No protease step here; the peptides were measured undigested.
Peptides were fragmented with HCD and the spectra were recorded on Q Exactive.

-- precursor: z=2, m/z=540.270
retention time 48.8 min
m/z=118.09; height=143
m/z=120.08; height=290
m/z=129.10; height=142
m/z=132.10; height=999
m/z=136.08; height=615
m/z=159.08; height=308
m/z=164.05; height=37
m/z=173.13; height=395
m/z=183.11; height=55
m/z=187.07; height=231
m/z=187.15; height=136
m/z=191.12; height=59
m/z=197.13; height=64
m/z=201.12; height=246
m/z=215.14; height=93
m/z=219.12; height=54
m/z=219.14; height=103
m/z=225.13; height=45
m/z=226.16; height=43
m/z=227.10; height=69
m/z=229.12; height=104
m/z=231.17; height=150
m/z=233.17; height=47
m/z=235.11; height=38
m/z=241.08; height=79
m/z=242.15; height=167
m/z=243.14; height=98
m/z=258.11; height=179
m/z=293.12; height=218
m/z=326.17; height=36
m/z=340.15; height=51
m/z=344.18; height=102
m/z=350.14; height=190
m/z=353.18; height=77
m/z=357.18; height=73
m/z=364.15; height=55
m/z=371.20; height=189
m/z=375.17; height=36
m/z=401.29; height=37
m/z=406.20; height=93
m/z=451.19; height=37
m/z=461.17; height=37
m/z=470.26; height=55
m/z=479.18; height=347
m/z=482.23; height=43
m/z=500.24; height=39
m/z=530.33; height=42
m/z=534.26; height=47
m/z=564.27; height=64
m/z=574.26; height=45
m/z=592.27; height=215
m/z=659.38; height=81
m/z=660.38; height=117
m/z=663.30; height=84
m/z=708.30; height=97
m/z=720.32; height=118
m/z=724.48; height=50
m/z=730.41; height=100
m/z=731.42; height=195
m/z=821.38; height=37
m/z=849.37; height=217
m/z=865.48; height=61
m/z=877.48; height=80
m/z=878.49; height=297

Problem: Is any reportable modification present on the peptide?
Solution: No, there is none to report.

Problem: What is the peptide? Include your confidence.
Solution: {"DAYELQEVI": "99%"}

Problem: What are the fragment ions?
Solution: 132.10 -> y1 | 136.08 -> immonium Y | 159.08 -> a2 | 187.07 -> b2 | 201.12 -> int(EV-CO) | 215.14 -> int(EL-CO) | 225.13 -> int(EL-H2O) | 229.12 -> int(EV) | 231.17 -> y2 | 235.11 -> int(AY) | 242.15 -> int(LQ) | 243.14 -> int(EL) | 258.11 -> int(QE) | 293.12 -> int(YE) | 350.14 -> b3 | 353.18 -> int(ELQ-H2O) | 357.18 -> int(QEV) | 364.15 -> int(AYE) | 371.20 -> int(ELQ) | 406.20 -> int(YEL) | 451.19 -> a4 | 461.17 -> b4-H2O | 470.26 -> y4-H2O | 479.18 -> b4 | 500.24 -> int(ELQE) | 534.26 -> int(YELQ) | 564.27 -> a5 | 574.26 -> b5-H2O | 592.27 -> b5 | 720.32 -> b6 | 849.37 -> b7

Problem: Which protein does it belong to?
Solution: STE20/SPS1-related proline-alanine-rich protein kinase (STK39, Q9UEW8), residues 61 to 69.

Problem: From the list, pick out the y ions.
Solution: y1 and y2.

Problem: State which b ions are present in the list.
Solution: b2, b3, b4, b5, b6 and b7.